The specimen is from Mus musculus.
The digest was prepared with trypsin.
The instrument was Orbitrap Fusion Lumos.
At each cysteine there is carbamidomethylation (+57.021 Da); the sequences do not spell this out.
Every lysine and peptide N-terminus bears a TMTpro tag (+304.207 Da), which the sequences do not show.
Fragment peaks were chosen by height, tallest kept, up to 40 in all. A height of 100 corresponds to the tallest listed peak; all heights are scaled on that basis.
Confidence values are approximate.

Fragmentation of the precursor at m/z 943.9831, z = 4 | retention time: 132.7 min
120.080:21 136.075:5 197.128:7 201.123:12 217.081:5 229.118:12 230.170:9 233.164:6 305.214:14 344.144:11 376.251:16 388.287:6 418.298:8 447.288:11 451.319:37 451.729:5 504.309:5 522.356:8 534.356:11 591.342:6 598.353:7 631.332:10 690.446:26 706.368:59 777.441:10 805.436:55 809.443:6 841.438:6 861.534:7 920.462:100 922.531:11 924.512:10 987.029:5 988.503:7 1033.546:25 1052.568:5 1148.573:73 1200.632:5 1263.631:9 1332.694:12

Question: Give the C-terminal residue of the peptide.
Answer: Lysine, K.

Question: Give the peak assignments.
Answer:
120.080 → immonium F
201.123 → internal DI-28
217.081 → internal SE
229.118 → internal DI
305.214 → intact tag
344.144 → internal DID
376.251 → b1
447.288 → b2
451.319 → y1
504.309 → b3
534.356 → y2-64
591.342 → b4
598.353 → y2
706.368 → b5
777.441 → a6
805.436 → b6
841.438 → y4
920.462 → b7
924.512 → y5-64
988.503 → y5
1033.546 → b8
1052.568 → y6-64
1148.573 → b9
1263.631 → y7
1332.694 → b11

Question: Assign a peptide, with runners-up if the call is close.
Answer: AAGSDVDIDLAFILDSSEATTLFQFNEM(ox)K
Estimated confidence: 99%
Other contenders: n/a

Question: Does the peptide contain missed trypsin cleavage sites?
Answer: Count: 0.

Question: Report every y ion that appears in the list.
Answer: y1, y2, y4, y5 and y7.

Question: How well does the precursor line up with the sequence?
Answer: Referenced to the computed m/z of 943.9835, the error is -0.5 ppm.

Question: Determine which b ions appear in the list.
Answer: b1, b2, b3, b4, b5, b6, b7, b8, b9 and b11.